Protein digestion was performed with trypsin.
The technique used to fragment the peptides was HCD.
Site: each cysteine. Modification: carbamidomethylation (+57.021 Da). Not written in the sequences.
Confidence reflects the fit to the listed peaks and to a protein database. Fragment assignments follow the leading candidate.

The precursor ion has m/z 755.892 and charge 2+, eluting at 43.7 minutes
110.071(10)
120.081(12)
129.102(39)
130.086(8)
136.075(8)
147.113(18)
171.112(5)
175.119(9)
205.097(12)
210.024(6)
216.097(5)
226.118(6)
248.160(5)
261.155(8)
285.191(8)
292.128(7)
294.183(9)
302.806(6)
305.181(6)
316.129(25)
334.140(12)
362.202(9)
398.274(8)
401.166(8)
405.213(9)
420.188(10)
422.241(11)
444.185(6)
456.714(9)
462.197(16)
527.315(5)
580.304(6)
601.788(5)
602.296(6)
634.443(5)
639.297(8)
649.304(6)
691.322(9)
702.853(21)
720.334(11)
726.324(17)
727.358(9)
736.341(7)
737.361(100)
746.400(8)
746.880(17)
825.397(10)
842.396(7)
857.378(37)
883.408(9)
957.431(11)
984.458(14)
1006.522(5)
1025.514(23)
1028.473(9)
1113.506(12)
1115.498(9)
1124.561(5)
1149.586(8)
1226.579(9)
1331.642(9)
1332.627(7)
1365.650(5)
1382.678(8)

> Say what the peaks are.
147.11: y1 +K, 261.16: y2 +N, 362.20: y3 +T, 649.30: y6 +GTE, 736.34: y7 +S, 883.41: y8 +F, 984.46: y9 +T, 1113.51: y10 +E, 1226.58: y11 +L, 1382.68: y13 +GV, 285.19: b3 +KGV, 398.27: b4 +L, 527.32: b5 +E, 1149.59: b11, 129.10: y1-H2O, 130.09: y1-NH3, 1365.65: y13-NH3, 746.88: precursor-H2O 2+, 292.13: FSG internal, 120.08: Imm-F

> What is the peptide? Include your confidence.
KGVLETFSGTETNK
Certainty: 99%

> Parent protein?
GTP:AMP phosphotransferase AK3, mitochondrial (Ak3, Q9WTP7), residues 190 to 203.

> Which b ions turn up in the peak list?
b3, b4, b5 and b11.